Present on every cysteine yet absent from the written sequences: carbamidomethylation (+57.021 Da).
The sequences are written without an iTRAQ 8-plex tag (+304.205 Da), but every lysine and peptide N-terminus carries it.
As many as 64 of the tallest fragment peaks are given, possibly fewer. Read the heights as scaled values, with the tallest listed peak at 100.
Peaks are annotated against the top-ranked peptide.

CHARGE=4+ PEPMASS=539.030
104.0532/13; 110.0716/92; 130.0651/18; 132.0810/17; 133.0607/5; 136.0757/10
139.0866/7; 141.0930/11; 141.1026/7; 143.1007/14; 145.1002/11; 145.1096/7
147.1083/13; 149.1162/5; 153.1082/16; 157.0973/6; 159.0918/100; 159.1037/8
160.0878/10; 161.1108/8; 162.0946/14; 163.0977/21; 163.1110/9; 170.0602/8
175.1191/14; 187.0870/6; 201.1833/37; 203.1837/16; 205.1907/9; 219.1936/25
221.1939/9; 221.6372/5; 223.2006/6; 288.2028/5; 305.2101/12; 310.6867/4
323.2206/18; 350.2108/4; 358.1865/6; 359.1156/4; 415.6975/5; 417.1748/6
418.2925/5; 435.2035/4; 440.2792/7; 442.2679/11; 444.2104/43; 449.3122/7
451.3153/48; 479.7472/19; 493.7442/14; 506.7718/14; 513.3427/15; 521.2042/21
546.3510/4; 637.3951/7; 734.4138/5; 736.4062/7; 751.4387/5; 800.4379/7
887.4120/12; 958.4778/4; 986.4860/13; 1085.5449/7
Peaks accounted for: 159.0918: W immonium, 110.0716: H immonium, 451.3153: y1, 444.2104: b6²⁺, 493.7442: b7²⁺, 104.0532: M immonium, 986.4860: b7, 305.2101: cleaved tag, 887.4120: b6, 442.2679: b1, 1085.5449: b8, 637.3951: y2, 157.0973: internal GV, 358.1865: b4²⁺, 221.6372: b1²⁺, 751.4387: y3, 734.4138: y3-NH3, 415.6975: b5²⁺, 310.6867: y2-NH3²⁺, 435.2035: b6-H2O²⁺
Best candidate: HGTDDGVVWMNWK
Confidence: near certain, 99%
PTMs: only the fixed ones
Chemical formula: C83[13C]14H145N25[15N]2O26S
Theoretical neutral mass: 2152.0985 Da
Bonds covered: 9 of 12
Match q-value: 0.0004
Protein match: Fibrinogen beta chain (FGB, P02675)
Location: 459-471
Measured neutral mass: 2152.091 Da
Order taken from the database: G2-D4, W9-M10

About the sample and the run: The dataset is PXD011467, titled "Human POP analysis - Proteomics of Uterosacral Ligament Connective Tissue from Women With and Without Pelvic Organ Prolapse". In terms of species, the sample is from Homo sapiens. Sample conditions: material: uterosacral ligament connective tissue. Peptides were generated by digestion with trypsin. These spectra were measured on Q Exactive.